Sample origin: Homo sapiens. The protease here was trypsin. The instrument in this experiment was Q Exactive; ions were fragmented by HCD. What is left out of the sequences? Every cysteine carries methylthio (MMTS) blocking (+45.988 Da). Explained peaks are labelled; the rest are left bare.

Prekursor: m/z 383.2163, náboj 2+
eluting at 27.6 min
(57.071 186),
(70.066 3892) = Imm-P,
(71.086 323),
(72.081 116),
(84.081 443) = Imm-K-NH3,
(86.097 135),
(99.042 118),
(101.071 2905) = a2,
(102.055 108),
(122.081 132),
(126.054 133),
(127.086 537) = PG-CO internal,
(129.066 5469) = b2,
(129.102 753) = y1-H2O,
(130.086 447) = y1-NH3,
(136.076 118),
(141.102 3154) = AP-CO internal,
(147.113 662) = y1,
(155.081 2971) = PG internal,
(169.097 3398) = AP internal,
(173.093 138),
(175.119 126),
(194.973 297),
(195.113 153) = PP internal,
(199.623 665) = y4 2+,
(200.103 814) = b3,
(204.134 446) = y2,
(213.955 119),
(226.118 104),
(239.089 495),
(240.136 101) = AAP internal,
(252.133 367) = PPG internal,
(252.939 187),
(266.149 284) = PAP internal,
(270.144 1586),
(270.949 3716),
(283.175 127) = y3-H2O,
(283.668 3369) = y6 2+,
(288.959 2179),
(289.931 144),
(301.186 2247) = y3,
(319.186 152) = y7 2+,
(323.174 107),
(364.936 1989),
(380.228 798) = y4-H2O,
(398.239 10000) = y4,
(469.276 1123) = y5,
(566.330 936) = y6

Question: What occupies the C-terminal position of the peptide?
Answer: K = lysine.

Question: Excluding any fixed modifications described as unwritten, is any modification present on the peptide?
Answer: No, none to report.

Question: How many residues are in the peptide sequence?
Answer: Peptide length = 9 residues.

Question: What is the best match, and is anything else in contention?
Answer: GAAPAPPGK
P(correct): 99%

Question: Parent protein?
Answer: Treacle protein (TCOF1, Q13428), residues 385 to 393.

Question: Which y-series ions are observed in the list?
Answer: y1, y2, y3, y4, y5, y6 and y7.

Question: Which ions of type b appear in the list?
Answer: b2 and b3.

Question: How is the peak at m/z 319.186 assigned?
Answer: m/z 319.186 is identified as y7 2+, representing the last 7 residues (APAPPGK), charge 2+.